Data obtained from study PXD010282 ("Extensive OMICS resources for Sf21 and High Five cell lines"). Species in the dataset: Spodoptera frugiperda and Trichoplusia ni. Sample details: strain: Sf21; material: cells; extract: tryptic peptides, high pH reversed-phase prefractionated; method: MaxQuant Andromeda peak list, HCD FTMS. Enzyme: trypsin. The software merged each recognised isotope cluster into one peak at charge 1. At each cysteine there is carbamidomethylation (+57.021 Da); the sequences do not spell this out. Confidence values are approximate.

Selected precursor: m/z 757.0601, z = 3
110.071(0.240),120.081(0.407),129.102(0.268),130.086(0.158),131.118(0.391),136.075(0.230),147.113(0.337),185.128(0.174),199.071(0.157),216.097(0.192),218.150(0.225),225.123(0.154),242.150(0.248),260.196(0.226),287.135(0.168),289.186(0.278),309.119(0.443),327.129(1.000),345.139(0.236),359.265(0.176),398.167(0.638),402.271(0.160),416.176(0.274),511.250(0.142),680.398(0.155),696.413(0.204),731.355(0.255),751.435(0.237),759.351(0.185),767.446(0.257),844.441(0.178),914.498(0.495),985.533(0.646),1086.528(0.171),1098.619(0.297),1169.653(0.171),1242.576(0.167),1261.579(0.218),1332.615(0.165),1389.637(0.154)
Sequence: LQDGAHHIVDSSELAFFLAAK [almost certain, 99%]
PTMs: none; Explained intensity: 36%; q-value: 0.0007; Precursor neutral mass: 2268.158 Da; Residues whose order the peaks leave open: L1-Q2, D3-H7, I8-D10, S11-E13
Assigned peaks:
110.071(0.240) <imm H>,120.081(0.407) <imm F>,129.102(0.268) <y1-H2O>,130.086(0.158) <y1-NH3>,131.118(0.391) <unknown>,136.075(0.230) <unknown>,147.113(0.337) <y1>,185.128(0.174) <unknown>,199.071(0.157) <unknown>,216.097(0.192) <unknown>,218.150(0.225) <y2>,225.123(0.154) <b2-NH3>,242.150(0.248) <b2>,260.196(0.226) <unknown>,287.135(0.168) <unknown>,289.186(0.278) <y3>,309.119(0.443) <unknown>,327.129(1.000) <unknown>,345.139(0.236) <unknown>,359.265(0.176) <unknown>,398.167(0.638) <unknown>,402.271(0.160) <y4>,416.176(0.274) <unknown>,511.250(0.142) <unknown>,680.398(0.155) <unknown>,696.413(0.204) <y6>,731.355(0.255) <a7>,751.435(0.237) <unknown>,759.351(0.185) <b7>,767.446(0.257) <y7>,844.441(0.178) <unknown>,914.498(0.495) <unknown>,985.533(0.646) <unknown>,1086.528(0.171) <b10>,1098.619(0.297) <unknown>,1169.653(0.171) <unknown>,1242.576(0.167) <b12-H2O>,1261.579(0.218) <unknown>,1332.615(0.165) <unknown>,1389.637(0.154) <b13>